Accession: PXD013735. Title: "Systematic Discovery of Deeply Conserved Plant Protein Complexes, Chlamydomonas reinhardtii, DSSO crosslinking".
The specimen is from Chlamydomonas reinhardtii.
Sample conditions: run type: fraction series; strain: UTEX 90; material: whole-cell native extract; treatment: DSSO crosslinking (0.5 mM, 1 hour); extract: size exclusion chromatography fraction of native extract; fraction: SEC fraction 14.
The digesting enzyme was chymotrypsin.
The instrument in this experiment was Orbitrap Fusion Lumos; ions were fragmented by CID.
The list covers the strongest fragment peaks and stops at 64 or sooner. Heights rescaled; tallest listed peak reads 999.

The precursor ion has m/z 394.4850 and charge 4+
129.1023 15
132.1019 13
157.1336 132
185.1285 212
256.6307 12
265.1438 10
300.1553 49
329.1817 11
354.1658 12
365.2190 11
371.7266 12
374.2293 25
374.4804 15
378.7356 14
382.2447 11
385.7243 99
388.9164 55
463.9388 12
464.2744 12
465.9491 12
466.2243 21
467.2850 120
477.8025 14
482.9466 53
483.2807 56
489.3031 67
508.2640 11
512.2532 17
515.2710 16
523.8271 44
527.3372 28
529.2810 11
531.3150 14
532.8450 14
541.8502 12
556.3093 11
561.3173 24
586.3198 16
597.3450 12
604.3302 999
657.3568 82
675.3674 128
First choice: KGPVM(+15.99)LPTKRRIY, 90%
Modified residues: oxidation on M5; Chemical formula: C71H123N21O17S; Calculated mass: 1573.9127 Da; Error: -1.1 ppm; Matched intensity: 15%; Cleavages seen: 5 of 12; Taxon: Chlamydomonas reinhardtii; Precursor neutral mass: 1573.911 Da; Residues whose order the peaks leave open: P3-V4, P7-Y13
Assignments: [(256.63, "b5-NH3++"), (265.14, "b5++"), (365.22, "b4-NH3"), (382.24, "b4"), (463.94, "y11+++"), (464.27, "y11+++ 13C"), (467.29, "y7++"), (482.95, "y12+++"), (483.28, "y12+++ 13C"), (512.25, "b5-NH3"), (523.83, "y8++"), (529.28, "b5"), (597.35, "y9++")]